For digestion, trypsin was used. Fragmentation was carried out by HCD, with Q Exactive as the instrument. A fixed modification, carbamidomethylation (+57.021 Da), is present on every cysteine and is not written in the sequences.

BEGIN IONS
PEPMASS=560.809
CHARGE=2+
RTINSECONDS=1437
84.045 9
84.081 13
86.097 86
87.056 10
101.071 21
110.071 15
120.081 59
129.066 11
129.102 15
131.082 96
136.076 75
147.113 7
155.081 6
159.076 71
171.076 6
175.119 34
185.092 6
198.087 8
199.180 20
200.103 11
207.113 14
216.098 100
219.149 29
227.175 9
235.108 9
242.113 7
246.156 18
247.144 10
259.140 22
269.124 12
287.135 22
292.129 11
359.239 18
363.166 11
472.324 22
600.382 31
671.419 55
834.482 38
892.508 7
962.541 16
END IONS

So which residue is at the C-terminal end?
Arginine [R].

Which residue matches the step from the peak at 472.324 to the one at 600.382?
Taking the difference yields 128.058, in agreement with glutamine (Q), residue mass 128.059.

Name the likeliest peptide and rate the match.
SAGAYAQIIAR - confident, 99%

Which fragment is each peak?
Imm-Q-NH3 (84.045) | Imm-L/I (86.097) | Imm-Q (101.071) | int AG (129.066) | a2 (131.082) | Imm-Y (136.076) | b2 (159.076) | y1 (175.119) | b3-H2O (198.087) | int II-CO (199.180) | int AQ (200.103) | int AY-CO (207.113) | b3 (216.098) | int II (227.175) | int AY (235.108) | y2 (246.156) | a4 (259.140) | b4-H2O (269.124) | b4 (287.135) | int GAY (292.129) | y3 (359.239) | int YAQ (363.166) | y4 (472.324) | y5 (600.382) | y6 (671.419) | y7 (834.482) | y9 (962.541)

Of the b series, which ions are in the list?
b2, b3 and b4.

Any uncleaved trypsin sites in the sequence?
Zero.

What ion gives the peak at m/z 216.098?
m/z 216.098 is identified as b3, representing the first 3 residues (SAG), charge 1+.

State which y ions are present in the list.
y1, y2, y3, y4, y5, y6, y7 and y9.